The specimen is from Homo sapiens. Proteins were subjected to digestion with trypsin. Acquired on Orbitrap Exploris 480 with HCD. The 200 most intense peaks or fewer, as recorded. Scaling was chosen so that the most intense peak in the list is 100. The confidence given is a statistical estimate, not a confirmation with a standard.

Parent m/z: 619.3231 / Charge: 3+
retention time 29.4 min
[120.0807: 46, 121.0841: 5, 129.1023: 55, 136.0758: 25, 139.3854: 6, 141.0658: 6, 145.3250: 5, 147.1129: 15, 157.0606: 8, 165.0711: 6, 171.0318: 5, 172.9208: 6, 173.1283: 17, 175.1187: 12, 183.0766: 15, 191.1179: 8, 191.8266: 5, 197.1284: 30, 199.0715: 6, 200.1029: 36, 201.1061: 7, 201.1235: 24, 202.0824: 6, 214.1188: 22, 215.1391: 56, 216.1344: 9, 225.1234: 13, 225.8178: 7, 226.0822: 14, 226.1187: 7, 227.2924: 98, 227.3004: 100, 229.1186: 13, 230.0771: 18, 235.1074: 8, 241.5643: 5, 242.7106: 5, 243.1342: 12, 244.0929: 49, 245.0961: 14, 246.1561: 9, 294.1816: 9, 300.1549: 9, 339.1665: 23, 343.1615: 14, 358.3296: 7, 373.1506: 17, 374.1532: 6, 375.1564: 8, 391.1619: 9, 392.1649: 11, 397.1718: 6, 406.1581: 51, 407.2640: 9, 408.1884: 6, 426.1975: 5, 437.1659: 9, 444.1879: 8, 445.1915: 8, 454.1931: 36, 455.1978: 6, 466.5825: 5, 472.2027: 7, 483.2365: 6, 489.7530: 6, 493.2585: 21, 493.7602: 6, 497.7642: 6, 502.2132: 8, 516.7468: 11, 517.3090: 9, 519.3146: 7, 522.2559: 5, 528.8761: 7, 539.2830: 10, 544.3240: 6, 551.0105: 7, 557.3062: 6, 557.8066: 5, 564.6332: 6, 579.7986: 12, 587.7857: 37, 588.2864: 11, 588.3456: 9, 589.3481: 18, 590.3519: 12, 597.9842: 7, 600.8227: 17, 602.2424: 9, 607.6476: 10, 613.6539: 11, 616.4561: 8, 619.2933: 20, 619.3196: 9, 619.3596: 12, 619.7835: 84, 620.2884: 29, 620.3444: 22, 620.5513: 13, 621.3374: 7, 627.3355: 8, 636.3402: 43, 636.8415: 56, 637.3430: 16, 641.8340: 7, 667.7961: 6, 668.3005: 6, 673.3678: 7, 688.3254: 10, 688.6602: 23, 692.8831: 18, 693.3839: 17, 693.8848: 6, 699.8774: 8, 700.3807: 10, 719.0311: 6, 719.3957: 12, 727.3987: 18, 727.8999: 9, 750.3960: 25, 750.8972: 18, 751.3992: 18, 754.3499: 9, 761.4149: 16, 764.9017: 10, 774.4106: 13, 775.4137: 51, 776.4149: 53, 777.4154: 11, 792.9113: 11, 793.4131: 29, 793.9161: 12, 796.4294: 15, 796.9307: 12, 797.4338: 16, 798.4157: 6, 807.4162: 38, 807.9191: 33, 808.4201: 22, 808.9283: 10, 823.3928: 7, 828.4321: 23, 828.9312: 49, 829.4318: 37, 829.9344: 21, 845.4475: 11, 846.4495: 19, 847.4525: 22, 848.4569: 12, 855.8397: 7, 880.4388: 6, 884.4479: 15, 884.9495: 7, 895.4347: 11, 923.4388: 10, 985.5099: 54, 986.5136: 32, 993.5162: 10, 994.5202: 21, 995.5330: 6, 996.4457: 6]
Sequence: ELNDIASKPSQEHIFK
Match confidence: firm
Molecular formula: C82H130N22O27
Intensity explained: 30%
Bonds covered: 12 of 15
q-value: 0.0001
Species: Homo sapiens
Precursor neutral mass: 1854.947 Da
Order taken from the database: E1-L2, P9-Q11
What each peak is:
ion	m/z
imm. F	120.0807
imm. F 13C	121.0841
y1-18	129.1023
y1	147.1129
a2	215.1391
b2-18	225.1234
b2	243.1342
y2	294.1816
internal-DIA	300.1549
b3-18	339.1665
internal-LND	343.1615
y3	407.2640
b4-18	454.1931
b4-18 13C	455.1978
b4	472.2027
y8^2	493.2585
y8^2 13C	493.7602
y4	544.3240
y9^2	557.3062
y9^2 13C	557.8066
y10^2	600.8227
parent^3	619.3196
y11-18^2	627.3355
y11^2	636.3402
y11^2 13C	636.8415
y11^2 13C2	637.3430
y5	673.3678
y12^2	692.8831
y12^2 13C	693.3839
y12^2 13C2	693.8848
y13^2	750.3960
y13^2 13C	750.8972
y13^2 13C2	751.3992
y14-18^2	798.4157
y14^2	807.4162
y14^2 13C	807.9191
y14^2 13C2	808.4201
y14^2 13C3	808.9283
y8	985.5099
y8 13C	986.5136
Likely also present: ENFAGEATLQR (2+, m/z 618.30): y1 175.1187, b2 244.0929, b3 391.1619, y4 517.3090, y5 588.3456, y7 774.4106, y8 845.4475